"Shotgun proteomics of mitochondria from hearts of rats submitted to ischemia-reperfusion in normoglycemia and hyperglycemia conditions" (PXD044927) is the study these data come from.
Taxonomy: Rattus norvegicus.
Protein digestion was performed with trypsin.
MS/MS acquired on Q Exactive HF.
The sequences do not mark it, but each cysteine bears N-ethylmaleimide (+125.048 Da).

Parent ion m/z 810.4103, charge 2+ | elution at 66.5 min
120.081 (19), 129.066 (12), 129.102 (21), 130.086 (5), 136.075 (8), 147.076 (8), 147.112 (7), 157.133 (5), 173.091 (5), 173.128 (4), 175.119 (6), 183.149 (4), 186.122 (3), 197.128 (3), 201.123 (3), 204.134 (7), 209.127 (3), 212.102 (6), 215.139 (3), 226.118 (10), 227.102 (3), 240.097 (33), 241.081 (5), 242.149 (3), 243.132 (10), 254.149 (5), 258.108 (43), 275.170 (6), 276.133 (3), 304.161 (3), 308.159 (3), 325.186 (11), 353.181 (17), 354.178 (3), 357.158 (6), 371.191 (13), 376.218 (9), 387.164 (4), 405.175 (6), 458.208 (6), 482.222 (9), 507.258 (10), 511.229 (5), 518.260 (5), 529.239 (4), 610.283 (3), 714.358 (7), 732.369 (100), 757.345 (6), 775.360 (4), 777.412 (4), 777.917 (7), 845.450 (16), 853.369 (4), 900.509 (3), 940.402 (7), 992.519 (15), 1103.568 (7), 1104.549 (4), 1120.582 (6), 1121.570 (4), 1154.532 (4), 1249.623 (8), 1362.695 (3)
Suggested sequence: EQIEQFIPQMTAGK
Confidence in the match: 99%
Calculated monoisotopic mass: 1618.8025 Da
Precursor mass error: +2.2 ppm
Cleavages seen: 11 of 13
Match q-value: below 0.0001
From protein: Long-chain specific acyl-CoA dehydrogenase, mitochondrial (Acadl, P15650)
Protein positions: 152-165
Protein's organism: Rattus norvegicus
Observed mass: 1618.806 Da
Residues the ladder does not order: E1-Q2, P8-Q9
Marked peaks:
mz,ion
147.112,y_1
204.134,y_2
275.170,y_3
376.218,y_4
507.258,y_5
732.369,y_7
845.450,y_8
992.519,y_9
1120.582,y_10
1249.623,y_11
1362.695,y_12
258.108,b_2
371.191,b_3
775.360,b_6
129.102,y_1-H2O
130.086,y_1-NH3
186.122,y_2-H2O
714.358,y_7-H2O
240.097,b_2-H2O
241.081,b_2-NH3
353.181,b_3-H2O
482.222,b_4-H2O
610.283,b_5-H2O
757.345,b_6-H2O
129.066,internal-AG
173.091,internal-TA
215.139,internal-IE-CO
226.118,internal-PQ
242.149,internal-QI
243.132,internal-IE
276.133,internal-QF
357.158,internal-PQM
387.164,internal-EQF-H2O
405.175,internal-EQF
458.208,internal-PQMT
518.260,internal-IEQF
529.239,internal-PQMTA
120.081,Imm-F